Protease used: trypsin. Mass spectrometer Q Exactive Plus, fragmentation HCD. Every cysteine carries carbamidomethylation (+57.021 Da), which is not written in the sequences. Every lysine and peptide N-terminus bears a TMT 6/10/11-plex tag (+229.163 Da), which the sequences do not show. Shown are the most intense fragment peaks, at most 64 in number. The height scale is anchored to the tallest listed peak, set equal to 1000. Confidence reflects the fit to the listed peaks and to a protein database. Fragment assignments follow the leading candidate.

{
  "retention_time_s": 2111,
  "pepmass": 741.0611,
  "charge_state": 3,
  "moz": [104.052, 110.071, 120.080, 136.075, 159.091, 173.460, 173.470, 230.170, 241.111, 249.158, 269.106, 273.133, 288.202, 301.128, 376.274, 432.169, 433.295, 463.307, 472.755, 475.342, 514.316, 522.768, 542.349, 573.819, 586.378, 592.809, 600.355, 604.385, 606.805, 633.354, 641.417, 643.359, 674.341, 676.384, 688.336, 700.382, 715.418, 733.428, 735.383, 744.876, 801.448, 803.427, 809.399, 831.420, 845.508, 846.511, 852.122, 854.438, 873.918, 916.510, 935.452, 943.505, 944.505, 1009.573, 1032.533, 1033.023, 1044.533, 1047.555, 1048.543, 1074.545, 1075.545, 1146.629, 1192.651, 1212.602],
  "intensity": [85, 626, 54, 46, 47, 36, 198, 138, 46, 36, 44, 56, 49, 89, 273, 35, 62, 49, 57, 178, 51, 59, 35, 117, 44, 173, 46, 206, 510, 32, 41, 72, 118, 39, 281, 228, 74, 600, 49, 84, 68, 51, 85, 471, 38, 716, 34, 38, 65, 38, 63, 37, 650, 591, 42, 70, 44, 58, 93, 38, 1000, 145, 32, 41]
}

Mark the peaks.
376.27 -> y1 +K | 475.34 -> y2 +V | 604.39 -> y3 +E | 733.43 -> y4 +E | 846.51 -> y5 +I | 1009.57 -> y6 +Y | 1146.63 -> y7 +H | 573.82 -> y7 2+ | 854.44 -> y12 2+ | 514.32 -> b3 +NGI | 643.36 -> b4 +E | 700.38 -> b5 +G | 831.42 -> b6 +M | 944.51 -> b7 +L | 1075.55 -> b8 +M | 1212.60 -> b9 +H | 606.81 -> b9 2+ | 688.34 -> b10 2+ +Y | 744.88 -> b11 2+ +I | 809.40 -> b12 2+ +E | 873.92 -> b13 2+ +E | 586.38 -> y3-H2O | 715.42 -> y4-H2O | 803.43 -> a6 | 916.51 -> a7 | 1047.56 -> a8 | 735.38 -> precursor-NH3 3+ | 241.11 -> MH-CO internal | 269.11 -> MH internal | 273.13 -> HY-CO internal | 301.13 -> HY internal | 432.17 -> MHY internal | 104.05 -> imm M | 110.07 -> imm H | 136.08 -> imm Y | 230.17 -> intact tag

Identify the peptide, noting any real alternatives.
#1 NGIEGMLMHYIEEVK	99%

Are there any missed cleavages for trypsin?
Missed sites: 0.